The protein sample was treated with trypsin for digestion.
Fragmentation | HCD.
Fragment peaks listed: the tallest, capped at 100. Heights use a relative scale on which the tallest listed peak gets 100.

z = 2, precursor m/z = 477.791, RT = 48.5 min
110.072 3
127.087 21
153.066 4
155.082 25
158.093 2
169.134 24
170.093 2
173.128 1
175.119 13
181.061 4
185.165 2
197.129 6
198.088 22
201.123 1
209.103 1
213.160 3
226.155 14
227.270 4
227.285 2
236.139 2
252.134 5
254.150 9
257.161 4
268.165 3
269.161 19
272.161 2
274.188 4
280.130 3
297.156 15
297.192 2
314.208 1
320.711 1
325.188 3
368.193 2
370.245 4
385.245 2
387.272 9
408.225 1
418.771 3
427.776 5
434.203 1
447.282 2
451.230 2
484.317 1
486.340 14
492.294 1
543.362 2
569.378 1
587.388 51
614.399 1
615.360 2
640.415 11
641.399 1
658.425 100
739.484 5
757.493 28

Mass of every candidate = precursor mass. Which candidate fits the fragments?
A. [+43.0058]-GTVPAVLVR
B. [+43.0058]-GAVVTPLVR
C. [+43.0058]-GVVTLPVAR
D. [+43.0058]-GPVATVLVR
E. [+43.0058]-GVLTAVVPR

The answer is D, [+43.0058]-GPVATVLVR. b and y ions matched to peaks: 5 for A, 5 for B, 2 for C, 11 for D and 2 for E.

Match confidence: probable
Peak labels:
158.093  y1-NH3
169.134  PV-CO internal
170.093  a2
173.128  TV-CO internal
175.119  y1
185.165  VL-CO internal
197.129  PV internal
198.088  b2
201.123  TV internal
213.160  VL internal
254.150  VAT-H2O internal
257.161  y2-NH3
268.165  PVA internal
269.161  a3
272.161  VAT internal
274.188  y2
297.156  b3
314.208  TVL internal
320.711  y6-H2O^2+
368.193  b4
370.245  y3-NH3
385.245  ATVL internal
387.272  y3
418.771  y8-H2O^2+
427.776  y8^2+
451.230  b5-H2O
486.340  y4
569.378  y5-H2O
587.388  y5
640.415  y6-H2O
641.399  y6-NH3
658.425  y6
739.484  y7-H2O
757.493  y7